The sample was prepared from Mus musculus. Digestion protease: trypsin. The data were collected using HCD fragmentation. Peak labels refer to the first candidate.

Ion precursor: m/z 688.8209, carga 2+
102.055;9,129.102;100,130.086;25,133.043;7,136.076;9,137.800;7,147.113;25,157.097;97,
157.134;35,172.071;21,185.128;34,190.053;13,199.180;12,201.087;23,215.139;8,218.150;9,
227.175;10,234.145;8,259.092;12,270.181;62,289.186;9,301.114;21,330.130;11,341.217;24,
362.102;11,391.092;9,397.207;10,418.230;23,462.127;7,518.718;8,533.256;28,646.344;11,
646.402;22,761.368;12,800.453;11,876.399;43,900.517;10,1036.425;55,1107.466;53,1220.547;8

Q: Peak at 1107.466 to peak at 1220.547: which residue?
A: A residue mass of 113.084, that of leucine or isoleucine (L/I), matches the observed gap of 113.081.

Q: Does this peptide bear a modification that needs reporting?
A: Yes, it carries carbamylation on the N-terminus and carbamidomethylation on C4.

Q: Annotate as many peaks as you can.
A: 129.102 a1 | 157.097 b1 | 270.181 b2 | 1036.425 y9 | 1107.466 y10 | 876.399 y8 | 157.134 internal-LA-CO | 185.128 internal-LA | 533.256 y5 | 130.086 y1-NH3 | 147.113 y1 | 341.217 b3 | 418.230 y4 | 201.087 internal-EA | 761.368 y7 | 646.344 y6 | 391.092 internal-C(+57.02)DD | 218.150 y2 | 289.186 y3 | 102.055 imm(E) | 1220.547 y11 | 518.718 y9²⁺ | 462.127 internal-AC(+57.02)DD | 133.043 imm(C(cam))

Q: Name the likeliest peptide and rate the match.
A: (+43.01)-ILAC(+57.02)DDLDEAAK - 90%

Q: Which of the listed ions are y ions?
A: y1, y2, y3, y4, y5, y6, y7, y8, y9, y10 and y11.

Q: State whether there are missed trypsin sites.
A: It has none.

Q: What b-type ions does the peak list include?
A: b1, b2 and b3.